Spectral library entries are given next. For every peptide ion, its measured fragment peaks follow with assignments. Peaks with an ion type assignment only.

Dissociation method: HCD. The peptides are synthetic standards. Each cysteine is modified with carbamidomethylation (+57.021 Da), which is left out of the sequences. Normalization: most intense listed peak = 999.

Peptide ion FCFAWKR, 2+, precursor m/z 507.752
120.081 252 Imm-F
175.119 116 y1
280.111 132 a2
303.214 67 y2
308.106 491 b2
315.182 13 int. WK
354.203 55 y5(2+)
379.143 16 int. CFA
425.705 17 y6-NH3(2+)
434.218 473 y6(2+)
455.175 82 b3
489.294 158 y3
498.216 10 a4
498.748 30 precursor-H2O(2+)
499.242 42 precursor-NH3(2+)
526.212 54 b4
560.331 298 y4
684.296 21 a5
690.376 15 y5-NH3
707.399 999 y5
712.290 28 b5
867.429 127 y6
Conf.: 99%

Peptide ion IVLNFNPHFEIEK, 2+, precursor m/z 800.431
129.102 51 y1-H2O
130.086 24 y1-NH3
147.113 114 y1
185.165 416 a2
213.160 629 b2
228.134 106 int. LN
258.145 65 y2-H2O
262.119 46 int. NF
276.155 114 y2
326.244 132 b3
327.203 50 int. VLN
375.203 56 int. LNF
376.161 27 int. NFN
389.239 97 y3
440.287 129 b4
474.271 79 int. VLNF
489.246 54 int. LNFN
518.283 94 y4
559.361 49 a5
570.328 26 b5-NH3
580.791 52 y9(2+)
587.355 105 b5
624.315 21 int. PHFEI
629.299 31 y10-NH3(2+)
637.812 222 y10(2+)
665.351 109 y5
684.372 54 b6-NH3
685.841 115 y11-NH3(2+)
694.354 999 y11(2+)
701.398 108 b6
735.375 27 y12-NH3(2+)
743.888 173 y12(2+)
753.357 29 int. PHFEIE
791.429 44 precursor-H2O(2+)
791.919 391 precursor-NH3(2+)
802.409 85 y6
899.463 613 y7
935.510 47 b8
996.485 20 y8-NH3
1013.505 307 y8
1082.580 46 b9
1160.574 219 y9
1211.622 48 b10
1257.591 26 y10-NH3
1274.617 251 y10
1324.708 58 b11
1370.676 43 y11-NH3
1387.701 252 y11
1453.748 48 b12
Conf.: 99%

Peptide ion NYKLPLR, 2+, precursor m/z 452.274
136.076 93 Imm-Y
175.119 100 y1
250.118 746 a2
261.087 24 b2-NH3
278.113 216 b2
292.165 67 int. YK
305.208 27 y5-NH3(2+)
313.721 228 y5(2+)
368.229 13 y3-NH3
385.255 592 y3
388.197 11 b3-H2O
389.181 110 b3-NH3
395.252 339 y6(2+)
406.208 56 b3
443.271 37 precursor-H2O(2+)
443.760 999 precursor-NH3(2+)
481.313 13 y4-NH3
498.340 863 y4
501.281 35 b4-H2O
502.263 40 b4-NH3
519.292 170 b4
609.408 18 y5-NH3
626.434 968 y5
729.429 27 b6
789.499 66 y6
Conf.: 98%